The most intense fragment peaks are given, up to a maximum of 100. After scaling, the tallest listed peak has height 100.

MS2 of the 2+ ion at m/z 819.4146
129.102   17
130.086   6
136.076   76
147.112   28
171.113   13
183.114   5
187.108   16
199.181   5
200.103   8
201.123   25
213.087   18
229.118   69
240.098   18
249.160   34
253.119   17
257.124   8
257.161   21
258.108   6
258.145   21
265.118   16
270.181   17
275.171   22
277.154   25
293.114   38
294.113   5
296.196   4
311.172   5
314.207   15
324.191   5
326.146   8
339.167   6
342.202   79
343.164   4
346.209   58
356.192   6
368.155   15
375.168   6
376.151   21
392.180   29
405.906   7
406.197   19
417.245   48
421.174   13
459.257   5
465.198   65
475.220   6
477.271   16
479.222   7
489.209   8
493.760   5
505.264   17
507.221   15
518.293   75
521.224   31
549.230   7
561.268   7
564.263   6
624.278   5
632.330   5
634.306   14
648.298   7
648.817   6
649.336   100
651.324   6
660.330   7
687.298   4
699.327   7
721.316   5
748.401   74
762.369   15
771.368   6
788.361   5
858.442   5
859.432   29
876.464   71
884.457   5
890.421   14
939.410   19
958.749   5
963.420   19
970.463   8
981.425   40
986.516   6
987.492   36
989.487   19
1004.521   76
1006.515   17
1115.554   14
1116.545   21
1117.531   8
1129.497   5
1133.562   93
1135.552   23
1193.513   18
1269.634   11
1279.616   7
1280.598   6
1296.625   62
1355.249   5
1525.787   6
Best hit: LDIYEQQVMTAAQK (firm)
Modified residues: none; Formula: C71H116N18O24S; Matched intensity: 74%; Bond coverage: 12 of 13; Source protein: Biotinidase (BTD, P43251); Protein's organism: Homo sapiens
Assignments:
129.102	y1-H2O
130.086	y1-NH3
136.076	Imm-Y
147.112	y1
200.103	int(AQ)
201.123	a2
229.118	b2
240.098	int(EQ-H2O)
249.160	int(IY-CO)
257.124	int(QQ)
257.161	y2-H2O
258.108	int(EQ)
258.145	y2-NH3
265.118	int(YE-CO)
275.171	y2
277.154	int(IY)
293.114	int(YE)
314.207	a3
324.191	b3-H2O
342.202	b3
346.209	y3
356.192	int(QQV)
375.168	int(MTAA)
392.180	int(DIY)
406.197	int(IYE)
417.245	y4
421.174	int(YEQ)
477.271	a4
493.760	y9-H2O++
505.264	b4
518.293	y5
521.224	int(DIYE)
549.230	int(YEQQ)
634.306	b5
648.817	y11++
649.336	y6
748.401	y7
762.369	b6
858.442	y8-H2O
859.432	y8-NH3
876.464	y8
890.421	b7
986.516	y9-H2O
987.492	y9-NH3
989.487	b8
1004.521	y9
1115.554	y10-H2O
1116.545	y10-NH3
1133.562	y10
1296.625	y11

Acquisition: Sample: Homo sapiens. Fragmentation | HCD.